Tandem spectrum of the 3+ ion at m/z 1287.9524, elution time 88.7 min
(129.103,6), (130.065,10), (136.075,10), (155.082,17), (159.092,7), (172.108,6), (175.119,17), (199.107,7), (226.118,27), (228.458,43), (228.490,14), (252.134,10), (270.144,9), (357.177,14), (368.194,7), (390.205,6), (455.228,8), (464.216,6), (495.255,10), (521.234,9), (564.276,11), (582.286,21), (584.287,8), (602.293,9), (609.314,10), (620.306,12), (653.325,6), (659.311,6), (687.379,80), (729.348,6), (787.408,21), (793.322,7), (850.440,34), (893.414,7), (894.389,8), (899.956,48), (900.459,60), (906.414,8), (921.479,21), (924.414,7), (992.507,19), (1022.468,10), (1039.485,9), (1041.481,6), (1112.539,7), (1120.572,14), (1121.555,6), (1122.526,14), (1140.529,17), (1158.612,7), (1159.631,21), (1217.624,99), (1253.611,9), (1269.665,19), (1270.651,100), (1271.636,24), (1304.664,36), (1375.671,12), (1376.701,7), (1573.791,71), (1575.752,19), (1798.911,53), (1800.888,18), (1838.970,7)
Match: TSQFGVGSFQTPSSFSSMSLPGAPTASPGAAAYPSLTNR (fairly confident, 90%)
PTMs: none
Monoisotopic mass: 3860.8316 Da
Error: +1.0 ppm
Cleavages seen: 17 of 38
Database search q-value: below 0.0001
Observed mass: 3860.835 Da
Peak annotations: 136.075: immonium Y; 155.082: int PG; 175.119: y1; 199.107: int TP; 226.118: int PGA; 252.134: int APT-18; 270.144: int APT; 357.177: int PTAS; 368.194: int PGAAA; 390.205: y3; 464.216: b4; 495.255: int PGAPTA; 521.234: b5; 602.293: b6-18; 609.314: y12^2; 620.306: b6; 659.311: b7-18; 687.379: y6; 787.408: y16^2; 850.440: y7; 893.414: b9-18; 894.389: b9-17; 899.956: y19^2; 900.459: y19^2+i; 921.479: y8; 992.507: y9; 1022.468: b10-17; 1039.485: b10; 1112.539: a11; 1120.572: y11; 1122.526: b11-18; 1140.529: b11; 1217.624: y12; 1304.664: y13; 1375.671: y14; 1573.791: y16; 1798.911: y19

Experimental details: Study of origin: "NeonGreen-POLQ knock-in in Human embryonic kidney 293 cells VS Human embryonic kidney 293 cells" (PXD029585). The specimen is from Homo sapiens. Recorded for this sample: strain: HEK-293T; material: nuclear extract; extract: mNeonGreen-Trap immunoprecipitation. The digest was prepared with trypsin. Fragmentation: HCD; instrument: Orbitrap Exploris 480.